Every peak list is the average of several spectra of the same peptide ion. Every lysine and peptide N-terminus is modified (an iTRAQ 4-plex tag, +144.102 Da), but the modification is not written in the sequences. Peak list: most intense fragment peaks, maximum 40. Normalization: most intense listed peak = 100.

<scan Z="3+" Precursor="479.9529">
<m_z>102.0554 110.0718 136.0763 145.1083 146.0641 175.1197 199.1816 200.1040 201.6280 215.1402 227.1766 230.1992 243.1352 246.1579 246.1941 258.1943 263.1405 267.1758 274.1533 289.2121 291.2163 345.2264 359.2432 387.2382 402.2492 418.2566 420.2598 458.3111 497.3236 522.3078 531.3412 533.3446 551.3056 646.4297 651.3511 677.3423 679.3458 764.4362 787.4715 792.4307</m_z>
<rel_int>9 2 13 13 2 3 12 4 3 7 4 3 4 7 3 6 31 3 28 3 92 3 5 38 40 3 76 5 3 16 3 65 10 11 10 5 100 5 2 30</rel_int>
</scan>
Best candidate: ELYELLLEK
Conf.: 99%
Alternative assignments: none in contention
PTMs: only the fixed ones
Share of listed intensity explained: 86%
Bonds covered: 7 of 8
Order not shown by the fragments: Y3-E4
Ion assignments: 102.06 = immonium E, 136.08 = immonium Y, 145.11 = intact tag, 199.18 = internal LL-CO, 201.63 = y2-H2O++, 215.14 = internal EL-CO, 227.18 = internal LL, 243.14 = internal EL, 246.16 = a1, 267.18 = y3++, 274.15 = b1, 291.22 = y1, 359.24 = a2, 387.24 = b2, 402.25 = y2-H2O, 420.26 = y2, 522.31 = a3, 533.34 = y3, 646.43 = y4, 651.35 = a4, 679.35 = b4, 764.44 = a5, 792.43 = b5

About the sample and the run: Taxon: Plasmodium falciparum. Fragment ions were generated by HCD.